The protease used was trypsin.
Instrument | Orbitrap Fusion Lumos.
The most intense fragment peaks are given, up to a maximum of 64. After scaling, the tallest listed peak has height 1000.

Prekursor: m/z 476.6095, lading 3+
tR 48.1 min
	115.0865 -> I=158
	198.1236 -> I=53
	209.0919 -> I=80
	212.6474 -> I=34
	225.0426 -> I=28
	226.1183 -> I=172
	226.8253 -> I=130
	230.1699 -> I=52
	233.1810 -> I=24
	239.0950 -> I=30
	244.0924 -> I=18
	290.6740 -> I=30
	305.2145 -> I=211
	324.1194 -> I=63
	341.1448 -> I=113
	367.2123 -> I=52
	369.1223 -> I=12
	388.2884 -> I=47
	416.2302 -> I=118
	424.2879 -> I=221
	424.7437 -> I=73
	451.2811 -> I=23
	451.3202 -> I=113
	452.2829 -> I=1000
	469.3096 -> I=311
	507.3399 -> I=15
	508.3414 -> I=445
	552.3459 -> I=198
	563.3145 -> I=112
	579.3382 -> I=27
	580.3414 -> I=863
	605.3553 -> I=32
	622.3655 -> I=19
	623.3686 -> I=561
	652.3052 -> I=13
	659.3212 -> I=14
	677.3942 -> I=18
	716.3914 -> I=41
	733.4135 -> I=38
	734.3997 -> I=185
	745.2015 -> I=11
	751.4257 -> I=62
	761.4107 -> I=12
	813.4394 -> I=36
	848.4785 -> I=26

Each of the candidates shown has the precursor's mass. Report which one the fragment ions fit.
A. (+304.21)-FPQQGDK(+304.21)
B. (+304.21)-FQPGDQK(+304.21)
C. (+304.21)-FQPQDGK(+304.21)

Candidate C.

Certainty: secure, 99%
Fragment ions:
198.1236 → internal-QP-CO
226.1183 → internal-QP
244.0924 → internal-QD
305.2145 → intact tag
341.1448 → internal-PQD
367.2123 → y4-H2O^2
416.2302 → y5-NH3^2
424.2879 → a1
424.7437 → y5^2
451.3202 → y1
452.2829 → b1
508.3414 → y2
552.3459 → a2
563.3145 → b2-NH3
580.3414 → b2
605.3553 → y3-H2O
623.3686 → y3
677.3942 → b3
733.4135 → y4-H2O
734.3997 → y4-NH3
751.4257 → y4
848.4785 → y5